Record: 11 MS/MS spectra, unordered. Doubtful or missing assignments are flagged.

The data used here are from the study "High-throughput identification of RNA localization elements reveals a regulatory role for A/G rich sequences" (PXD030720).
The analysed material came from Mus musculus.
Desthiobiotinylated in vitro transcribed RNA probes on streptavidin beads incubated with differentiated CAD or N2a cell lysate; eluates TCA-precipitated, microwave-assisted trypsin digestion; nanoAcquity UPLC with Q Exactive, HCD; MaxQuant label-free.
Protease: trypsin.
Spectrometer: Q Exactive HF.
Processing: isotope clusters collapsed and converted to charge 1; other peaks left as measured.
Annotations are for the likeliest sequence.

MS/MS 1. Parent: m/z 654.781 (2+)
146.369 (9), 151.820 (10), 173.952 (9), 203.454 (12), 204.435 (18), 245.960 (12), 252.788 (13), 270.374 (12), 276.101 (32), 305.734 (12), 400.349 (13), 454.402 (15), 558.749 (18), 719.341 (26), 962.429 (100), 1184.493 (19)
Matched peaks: 719.341 = y6; 962.429 = y9 +GGE; 276.101 = b3 +GAM(+15.99)
Possible identities:
1) GAM(+15.99)AGGEPSQMEK [very likely, 90%]
Matched intensity: 48%
Bonds covered: 3 of 12
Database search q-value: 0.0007
Protein's organism: Mus musculus
Residues whose order the peaks leave open: G1-M3, G5-E7, P8-K13

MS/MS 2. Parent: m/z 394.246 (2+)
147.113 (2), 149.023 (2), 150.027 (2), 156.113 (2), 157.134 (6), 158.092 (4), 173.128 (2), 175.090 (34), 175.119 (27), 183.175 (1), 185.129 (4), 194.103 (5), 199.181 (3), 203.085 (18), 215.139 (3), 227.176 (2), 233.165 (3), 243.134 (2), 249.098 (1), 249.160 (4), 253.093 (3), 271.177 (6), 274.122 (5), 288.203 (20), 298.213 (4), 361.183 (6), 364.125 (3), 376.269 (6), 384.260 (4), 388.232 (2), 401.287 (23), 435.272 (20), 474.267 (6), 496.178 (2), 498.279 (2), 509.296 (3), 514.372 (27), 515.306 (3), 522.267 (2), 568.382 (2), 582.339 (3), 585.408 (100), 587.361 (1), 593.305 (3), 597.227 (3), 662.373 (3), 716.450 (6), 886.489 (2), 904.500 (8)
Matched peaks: 175.119 = y1 +R; 288.203 = y2 +L; 401.287 = y3 +L; 514.372 = y4 +I; 585.408 = y5 +A; 716.450 = y6 +M; 203.085 = b2 +AM; 274.122 = b3 +A; 158.092 = y1-NH3; 271.177 = y2-NH3; 384.260 = y3-NH3; 568.382 = y5-NH3; 175.090 = a2; 157.134 = AI-CO internal; 185.129 = AI internal; 199.181 = IL-CO internal; 227.176 = IL internal; 298.213 = AIL internal
Possible identities:
1) AMAILLR [near certain, 99%]
Matched intensity: 73%
Bonds covered: 6 of 6
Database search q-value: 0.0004
Protein's organism: Mus musculus
Residues whose order the peaks leave open: none

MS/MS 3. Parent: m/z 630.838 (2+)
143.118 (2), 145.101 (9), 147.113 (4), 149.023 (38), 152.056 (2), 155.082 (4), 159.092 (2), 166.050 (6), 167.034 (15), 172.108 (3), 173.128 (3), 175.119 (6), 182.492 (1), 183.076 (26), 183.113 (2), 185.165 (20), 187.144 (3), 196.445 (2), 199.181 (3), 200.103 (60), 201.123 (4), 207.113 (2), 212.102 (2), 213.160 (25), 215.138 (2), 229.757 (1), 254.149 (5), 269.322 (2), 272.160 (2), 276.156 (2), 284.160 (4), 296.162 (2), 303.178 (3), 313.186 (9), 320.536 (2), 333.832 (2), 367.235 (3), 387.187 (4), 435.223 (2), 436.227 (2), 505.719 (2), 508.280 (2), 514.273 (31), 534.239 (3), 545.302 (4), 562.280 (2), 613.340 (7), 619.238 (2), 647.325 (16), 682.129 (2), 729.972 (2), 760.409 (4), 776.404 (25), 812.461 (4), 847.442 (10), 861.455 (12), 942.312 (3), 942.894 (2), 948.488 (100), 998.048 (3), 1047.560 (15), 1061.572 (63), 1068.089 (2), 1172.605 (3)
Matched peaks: 147.113 = y1 +K; 276.156 = y2 +E; 534.239 = y4 +EE; 647.325 = y5 +L; 760.409 = y6 +I; 861.455 = y7 +T; 948.488 = y8 +S; 1061.572 = y9 +L; 200.103 = b2 +AQ; 313.186 = b3 +L; 387.187 = y3-H2O; 1172.605 = y10-NH3; 183.076 = b2-NH3; 296.162 = b3-NH3; 172.108 = a2; 173.128 = LS-CO internal; 183.113 = LS-H2O internal; 187.144 = TI-CO internal; 201.123 = LS internal; 215.138 = TI internal
Possible identities:
1) AQLSTILEEEK [near certain, 99%]
Matched intensity: 53%
Bonds covered: 8 of 10
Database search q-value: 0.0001
Protein's organism: Mus musculus
Residues whose order the peaks leave open: A1-Q2

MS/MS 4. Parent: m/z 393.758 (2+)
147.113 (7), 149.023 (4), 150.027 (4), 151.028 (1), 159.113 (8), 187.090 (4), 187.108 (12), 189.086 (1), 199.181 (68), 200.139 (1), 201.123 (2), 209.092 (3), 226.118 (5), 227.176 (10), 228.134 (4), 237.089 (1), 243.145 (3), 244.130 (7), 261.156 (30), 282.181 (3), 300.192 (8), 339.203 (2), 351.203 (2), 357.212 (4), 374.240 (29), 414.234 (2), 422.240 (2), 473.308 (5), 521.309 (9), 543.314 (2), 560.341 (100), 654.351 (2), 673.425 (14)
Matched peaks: 147.113 = y1 +K; 261.156 = y2 +N; 374.240 = y3 +L; 473.308 = y4 +V; 560.341 = y5 +S; 673.425 = y6 +I; 227.176 = b2 +LI; 243.145 = y2-H2O; 244.130 = y2-NH3; 357.212 = y3-NH3; 543.314 = y5-NH3; 199.181 = a2; 159.113 = SV-CO internal; 187.108 = SV internal; 200.139 = LN-CO internal; 201.123 = IS internal; 228.134 = LN internal; 282.181 = ISV-H2O internal; 300.192 = ISV internal; 414.234 = SVLN internal
Possible identities:
1) LISVLNK [near certain, 99%]
Matched intensity: 89%
Bonds covered: 6 of 6
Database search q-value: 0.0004
Protein's organism: Mus musculus
Residues whose order the peaks leave open: none

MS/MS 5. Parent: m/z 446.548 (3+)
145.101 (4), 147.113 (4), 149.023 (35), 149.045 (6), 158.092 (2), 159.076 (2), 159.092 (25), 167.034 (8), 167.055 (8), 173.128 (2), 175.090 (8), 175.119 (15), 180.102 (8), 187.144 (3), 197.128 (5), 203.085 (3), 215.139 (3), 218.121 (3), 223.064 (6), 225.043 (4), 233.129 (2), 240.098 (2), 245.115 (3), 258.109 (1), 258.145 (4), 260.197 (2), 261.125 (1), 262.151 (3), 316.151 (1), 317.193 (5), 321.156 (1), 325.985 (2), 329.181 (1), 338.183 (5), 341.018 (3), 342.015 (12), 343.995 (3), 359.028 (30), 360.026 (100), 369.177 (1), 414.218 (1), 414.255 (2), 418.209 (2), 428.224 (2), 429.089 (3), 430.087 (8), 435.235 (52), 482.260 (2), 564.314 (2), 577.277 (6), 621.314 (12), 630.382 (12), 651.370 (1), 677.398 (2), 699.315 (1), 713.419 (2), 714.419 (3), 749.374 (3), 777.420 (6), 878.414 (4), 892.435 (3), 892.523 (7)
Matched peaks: 175.119 = y1 +R; 338.183 = y2 +Y; 435.235 = y3 +P; 218.121 = y3(2+); 621.314 = y4 +W; 749.374 = y5 +Q; 878.414 = y6 +E; 203.085 = b2 +AM; 158.092 = y1-NH3; 321.156 = y2-NH3; 418.209 = y3-NH3; 699.315 = b7-H2O; 175.090 = a2; 258.145 = TGV internal; 159.092 = Imm-W
Possible identities:
1) AMTGVEQWPYR [near certain, 99%]
Matched intensity: 30%
Bonds covered: 7 of 10
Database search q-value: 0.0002
Protein's organism: Mus musculus
Residues whose order the peaks leave open: A1-M2, T3-V5

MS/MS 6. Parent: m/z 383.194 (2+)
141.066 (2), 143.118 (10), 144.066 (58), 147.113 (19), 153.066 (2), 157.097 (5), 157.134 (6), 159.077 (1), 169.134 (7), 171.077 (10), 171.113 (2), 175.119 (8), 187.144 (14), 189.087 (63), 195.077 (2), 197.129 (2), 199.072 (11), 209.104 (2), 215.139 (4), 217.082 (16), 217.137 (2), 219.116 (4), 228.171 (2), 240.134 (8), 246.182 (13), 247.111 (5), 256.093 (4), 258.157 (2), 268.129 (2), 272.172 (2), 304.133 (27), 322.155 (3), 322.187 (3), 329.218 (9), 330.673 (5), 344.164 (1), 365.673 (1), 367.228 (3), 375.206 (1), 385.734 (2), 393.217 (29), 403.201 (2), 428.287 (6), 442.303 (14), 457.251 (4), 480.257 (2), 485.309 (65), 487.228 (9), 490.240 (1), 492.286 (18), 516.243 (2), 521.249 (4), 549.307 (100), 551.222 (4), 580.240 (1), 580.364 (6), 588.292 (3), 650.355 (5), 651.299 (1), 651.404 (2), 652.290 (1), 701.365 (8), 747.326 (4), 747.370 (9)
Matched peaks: 147.113 = y1 +K; 246.182 = y2 +V; 393.217 = y3 +M(+15.99); 492.286 = y4 +V; 549.307 = y5 +G; 650.355 = y6 +T; 217.082 = b2 +DT; 228.171 = y2-H2O; 329.218 = y3-CH4SO; 375.206 = y3-H2O; 428.287 = y4-CH4SO; 485.309 = y5-CH4SO; 199.072 = b2-H2O; 256.093 = b3-H2O; 189.087 = a2; 141.066 = TG-H2O internal; 157.097 = GV internal; 159.077 = TG internal; 219.116 = VM(+15.99)-CO internal; 247.111 = VM(+15.99) internal; 304.133 = GVM(+15.99) internal; 403.201 = GVM(+15.99)V internal
Possible identities:
1) DTGVM(+15.99)VK [near certain, 99%]
Matched intensity: 63%
Bonds covered: 6 of 6
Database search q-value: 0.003
Protein's organism: Mus musculus
Residues whose order the peaks leave open: none

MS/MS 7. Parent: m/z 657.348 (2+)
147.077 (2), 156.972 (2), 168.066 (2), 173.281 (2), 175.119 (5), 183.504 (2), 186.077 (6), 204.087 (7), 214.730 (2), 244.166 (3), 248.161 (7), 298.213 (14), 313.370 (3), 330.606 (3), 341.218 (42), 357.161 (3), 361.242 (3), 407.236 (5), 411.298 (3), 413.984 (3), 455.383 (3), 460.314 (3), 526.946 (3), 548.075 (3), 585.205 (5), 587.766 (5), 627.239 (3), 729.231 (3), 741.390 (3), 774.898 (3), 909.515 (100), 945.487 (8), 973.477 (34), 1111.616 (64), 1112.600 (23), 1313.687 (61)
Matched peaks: 244.166 = y2 +PK; 341.218 = y3 +P; 741.390 = b6; 973.477 = b8 +TM; 945.487 = a8; 1313.687 = precursor
Possible identities:
1) RIVEQDTMPPK [very likely, 90%]
Matched intensity: 34%
Bonds covered: 3 of 10
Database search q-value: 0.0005
Residues whose order the peaks leave open: R1-D6, T7-M8, P10-K11

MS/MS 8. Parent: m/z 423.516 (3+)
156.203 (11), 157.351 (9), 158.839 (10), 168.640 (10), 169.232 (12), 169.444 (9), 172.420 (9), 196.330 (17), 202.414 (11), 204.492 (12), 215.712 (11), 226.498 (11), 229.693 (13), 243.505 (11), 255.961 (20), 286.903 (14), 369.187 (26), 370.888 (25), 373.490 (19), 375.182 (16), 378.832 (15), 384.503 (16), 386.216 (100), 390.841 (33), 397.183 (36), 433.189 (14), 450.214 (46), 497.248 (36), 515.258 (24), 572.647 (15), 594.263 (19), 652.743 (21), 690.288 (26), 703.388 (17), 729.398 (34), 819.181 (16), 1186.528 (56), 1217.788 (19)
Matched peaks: 450.214 = y3 +QM(+15.99)R; 690.288 = b5; 433.189 = y3-NH3; 515.258 = y4-CH4SO; 397.183 = b3-NH3; 497.248 = b4-CH4SO; 386.216 = a3
Possible identities:
1) QREM(+15.99)EEQM(+15.99)R [very likely, 90%]
Matched intensity: 34%
Bonds covered: 2 of 8
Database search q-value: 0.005
Protein's organism: Mus musculus
Residues whose order the peaks leave open: Q1-E5, Q7-R9

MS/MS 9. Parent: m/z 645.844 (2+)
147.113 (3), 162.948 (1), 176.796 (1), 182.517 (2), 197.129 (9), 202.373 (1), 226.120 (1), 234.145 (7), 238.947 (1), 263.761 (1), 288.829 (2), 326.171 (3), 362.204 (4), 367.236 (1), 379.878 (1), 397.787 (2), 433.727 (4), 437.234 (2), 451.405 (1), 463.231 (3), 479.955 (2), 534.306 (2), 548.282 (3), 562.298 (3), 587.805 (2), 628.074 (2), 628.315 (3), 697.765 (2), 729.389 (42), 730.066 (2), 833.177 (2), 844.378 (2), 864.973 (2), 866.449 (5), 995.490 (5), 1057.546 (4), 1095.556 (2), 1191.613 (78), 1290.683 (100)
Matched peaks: 147.113 = y1 +K; 234.145 = y2 +S; 362.204 = y4 +GA; 729.389 = y8; 866.449 = y9 +H; 433.727 = y9(2+); 995.490 = y10 +E; 1191.613 = y12 +PV; 197.129 = b2 +VP; 562.298 = b5 +VEH; 1057.546 = b11; 534.306 = a5; 1290.683 = precursor; 226.120 = PQ internal; 326.171 = PVE internal; 463.231 = PVEH internal
Possible identities:
1) VPVEHPQAAGASK [near certain, 99%]
Matched intensity: 87%
Bonds covered: 8 of 12
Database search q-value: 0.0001
Protein's organism: Mus musculus
Residues whose order the peaks leave open: P6-A9, G10-A11

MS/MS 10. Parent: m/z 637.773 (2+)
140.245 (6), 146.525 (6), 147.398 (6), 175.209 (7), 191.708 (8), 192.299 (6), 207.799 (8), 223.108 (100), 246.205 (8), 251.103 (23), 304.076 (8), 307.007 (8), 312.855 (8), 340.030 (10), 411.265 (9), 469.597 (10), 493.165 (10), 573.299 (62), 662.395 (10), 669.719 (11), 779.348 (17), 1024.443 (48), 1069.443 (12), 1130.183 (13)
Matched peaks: 779.348 = y7; 1024.443 = y10 +SSA; 251.103 = b2 +SY; 223.108 = a2
Possible identities:
1) SYSSATEEDSAK [toss-up, 60%]

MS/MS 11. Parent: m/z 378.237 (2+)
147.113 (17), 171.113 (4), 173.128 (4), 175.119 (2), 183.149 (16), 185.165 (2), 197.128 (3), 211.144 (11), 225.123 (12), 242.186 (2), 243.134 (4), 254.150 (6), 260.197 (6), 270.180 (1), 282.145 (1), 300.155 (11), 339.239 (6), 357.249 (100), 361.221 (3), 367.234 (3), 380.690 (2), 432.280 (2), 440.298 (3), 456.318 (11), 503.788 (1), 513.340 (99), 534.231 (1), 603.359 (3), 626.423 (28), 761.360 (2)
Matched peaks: 147.113 = y1 +K; 260.197 = y2 +I; 357.249 = y3 +P; 456.318 = y4 +V; 513.340 = y5 +G; 626.423 = y6 +I; 243.134 = b2 +(+42.01)-SI; 300.155 = b3 +G; 242.186 = y2-H2O; 339.239 = y3-H2O; 225.123 = b2-H2O; 282.145 = b3-H2O; 171.113 = IG internal; 183.149 = PI-CO internal; 197.128 = VP internal; 211.144 = PI internal; 254.150 = GVP internal; 270.180 = IGV internal; 367.234 = IGVP internal
Possible identities:
1) (+42.01)-SIGVPIK [near certain, 99%]
Matched intensity: 93%
Bonds covered: 6 of 6
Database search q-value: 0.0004
Protein's organism: Mus musculus
Residues whose order the peaks leave open: none